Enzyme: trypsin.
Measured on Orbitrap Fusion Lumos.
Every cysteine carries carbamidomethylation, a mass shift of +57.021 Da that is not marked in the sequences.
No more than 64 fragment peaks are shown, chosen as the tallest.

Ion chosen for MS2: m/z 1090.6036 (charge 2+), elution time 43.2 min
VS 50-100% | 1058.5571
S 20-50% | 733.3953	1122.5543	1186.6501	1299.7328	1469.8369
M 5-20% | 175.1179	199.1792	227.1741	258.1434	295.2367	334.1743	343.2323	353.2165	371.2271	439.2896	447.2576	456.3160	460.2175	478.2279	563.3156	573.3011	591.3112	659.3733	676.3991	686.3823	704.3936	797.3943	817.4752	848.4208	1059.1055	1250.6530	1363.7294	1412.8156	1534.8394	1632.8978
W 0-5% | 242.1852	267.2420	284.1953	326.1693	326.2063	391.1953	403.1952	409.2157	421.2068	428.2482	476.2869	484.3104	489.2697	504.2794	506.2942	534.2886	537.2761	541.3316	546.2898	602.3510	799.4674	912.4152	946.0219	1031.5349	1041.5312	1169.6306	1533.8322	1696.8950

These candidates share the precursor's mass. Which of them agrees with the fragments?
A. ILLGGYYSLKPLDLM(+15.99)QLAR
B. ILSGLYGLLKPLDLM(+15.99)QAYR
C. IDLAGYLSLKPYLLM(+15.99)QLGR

B = ILSGLYGLLKPLDLM(+15.99)QAYR.

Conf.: very high
Fragment ions:
175.1179 → y1
409.2157 → y3
537.2761 → y4
797.3943 → y6
912.4152 → y7
1122.5543 → y9
1250.6530 → y10
1363.7294 → y11
1533.8322 → y13
1696.8950 → y14
227.1741 → b2
371.2271 → b4
484.3104 → b5
704.3936 → b7
817.4752 → b8
733.3953 → y6-CH4SO
848.4208 → y7-CH4SO
1058.5571 → y9-CH4SO
1186.6501 → y10-CH4SO
1299.7328 → y11-CH4SO
1412.8156 → y12-CH4SO
1469.8369 → y13-CH4SO
1632.8978 → y14-CH4SO
353.2165 → b4-H2O
686.3823 → b7-H2O
799.4674 → b8-H2O
199.1792 → a2
343.2323 → a4
456.3160 → a5
676.3991 → a7
258.1434 → LSG internal
284.1953 → GLL internal
326.1693 → PLD internal
334.1743 → GLY internal
391.1953 → GLYG internal
421.2068 → SGLY internal
447.2576 → LYGL internal
460.2175 → LM(+15.99)QA internal
1534.8394 → y13 iso1